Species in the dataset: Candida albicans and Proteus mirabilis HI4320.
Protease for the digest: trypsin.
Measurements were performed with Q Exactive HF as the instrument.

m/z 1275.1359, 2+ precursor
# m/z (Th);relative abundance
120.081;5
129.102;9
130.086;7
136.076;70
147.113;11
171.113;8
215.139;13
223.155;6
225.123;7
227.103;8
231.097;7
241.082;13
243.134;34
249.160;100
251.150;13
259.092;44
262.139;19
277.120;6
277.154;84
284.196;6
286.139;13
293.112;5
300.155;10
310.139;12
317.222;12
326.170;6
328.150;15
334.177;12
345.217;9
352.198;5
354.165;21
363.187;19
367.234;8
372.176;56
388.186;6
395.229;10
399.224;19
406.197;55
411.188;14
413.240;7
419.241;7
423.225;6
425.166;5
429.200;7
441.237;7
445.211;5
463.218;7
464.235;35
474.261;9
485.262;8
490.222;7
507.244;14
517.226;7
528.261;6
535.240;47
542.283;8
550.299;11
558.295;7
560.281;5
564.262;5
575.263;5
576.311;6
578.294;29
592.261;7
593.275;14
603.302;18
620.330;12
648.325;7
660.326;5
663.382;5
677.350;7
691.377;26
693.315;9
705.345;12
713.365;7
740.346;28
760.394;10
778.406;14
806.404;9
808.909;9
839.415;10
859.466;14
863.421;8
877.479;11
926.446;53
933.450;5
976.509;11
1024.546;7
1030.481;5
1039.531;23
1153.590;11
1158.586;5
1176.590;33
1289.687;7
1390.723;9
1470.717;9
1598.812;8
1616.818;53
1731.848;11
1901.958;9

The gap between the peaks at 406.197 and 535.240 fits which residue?
The gap comes to 129.043. The residue that fits is glutamate (E), residue mass 129.043.

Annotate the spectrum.
- y_1+ +K, 147.113
- y_2+ +D, 262.139
- y_3+ +T, 363.187
- y_4+ +T, 464.235
- y_5+ +E, 593.275
- y_6+ +F, 740.346
- y_7+ +V, 839.415
- y_8+ +S, 926.446
- y_9+ +I, 1039.531
- y_10+ +H, 1176.590
- y_12+ +TI, 1390.723
- y_14+ +PE, 1616.818
- y_14++, 808.909
- y_15+ +D, 1731.848
- y_17+ +GL, 1901.958
- b_2+ +YL, 277.154
- b_3+ +E, 406.197
- b_4+ +E, 535.240
- b_5+ +L, 648.325
- b_6+ +G, 705.345
- b_8+ +LD, 933.450
- y_1-H2O+, 129.102
- y_1-NH3+, 130.086
- y_5-H2O+, 575.263
- y_10-H2O+, 1158.586
- y_14-H2O+, 1598.812
- b_3-H2O+, 388.186
- b_4-H2O+, 517.226
- a_2+, 249.160
- a_4+, 507.244
- a_5+, 620.330
- a_6+, 677.350
- internal LG, 171.113
- internal TI, 215.139
- internal IH-CO, 223.155
- internal LE-H2O, 225.123
- internal PE, 227.103
- internal ET, 231.097
- internal EE-H2O, 241.082
- internal LE, 243.134
- internal IH, 251.150
- internal EE, 259.092
- internal FE, 277.120
- internal LGL, 284.196
- internal GLD, 286.139
- internal ELG, 300.155
- internal PET-H2O, 310.139
- internal LDP, 326.170
- internal PET, 328.150
- internal SVF, 334.177
- internal TIH, 352.198
- internal LEE-H2O, 354.165
- internal LEE, 372.176
- internal LGLD, 399.224
- internal ELGL, 413.240
- internal EELG, 429.200
- internal PETI, 441.237
- internal SVFE, 463.218
- internal LEEL, 485.262
- internal PETIH, 578.294
- internal PETIHI, 691.377
- imm. F, 120.081
- imm. Y, 136.076

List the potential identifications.
YLEELGLDPETIHISVFETTDK (confidence 99%)